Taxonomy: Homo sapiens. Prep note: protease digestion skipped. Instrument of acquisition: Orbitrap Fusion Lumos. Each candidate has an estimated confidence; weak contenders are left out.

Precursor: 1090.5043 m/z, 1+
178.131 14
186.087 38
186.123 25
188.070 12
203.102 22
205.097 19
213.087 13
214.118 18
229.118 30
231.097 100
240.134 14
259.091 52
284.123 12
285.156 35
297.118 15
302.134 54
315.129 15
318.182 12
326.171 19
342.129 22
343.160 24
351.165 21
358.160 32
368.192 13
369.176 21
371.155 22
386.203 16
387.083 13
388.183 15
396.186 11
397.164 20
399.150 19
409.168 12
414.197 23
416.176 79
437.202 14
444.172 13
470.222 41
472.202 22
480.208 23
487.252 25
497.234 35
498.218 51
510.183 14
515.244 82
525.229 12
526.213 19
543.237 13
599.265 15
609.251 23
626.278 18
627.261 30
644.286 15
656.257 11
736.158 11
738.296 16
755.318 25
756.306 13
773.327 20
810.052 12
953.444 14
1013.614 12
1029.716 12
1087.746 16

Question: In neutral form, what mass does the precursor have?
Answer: 1089.497 Da, which is the difference m/z − 1.00728 multiplied by 1.

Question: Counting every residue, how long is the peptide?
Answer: Residue count: 9.

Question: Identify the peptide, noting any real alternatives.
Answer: TEANVEEIW - very high, 99%

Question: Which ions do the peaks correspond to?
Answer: 231.097 b2, 515.244 b5, 416.176 b4, 302.134 b3, 498.218 b5-NH3, 497.234 b5-H2O, 285.156 int. ANV, 358.160 int. VEE, 627.261 b6-NH3, 487.252 a5, 755.318 b7-H2O, 343.160 int. NVE, 414.197 int. EANV, 472.202 int. NVEE, 203.102 a2, 773.327 b7, 205.097 y1, 399.150 b4-NH3, 626.278 b6-H2O, 297.118 int. EAN-H2O, 388.183 a4, 315.129 int. EAN, 644.286 b6, 756.306 b7-NH3, 318.182 y2

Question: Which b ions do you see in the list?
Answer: b2, b3, b4, b5, b6 and b7.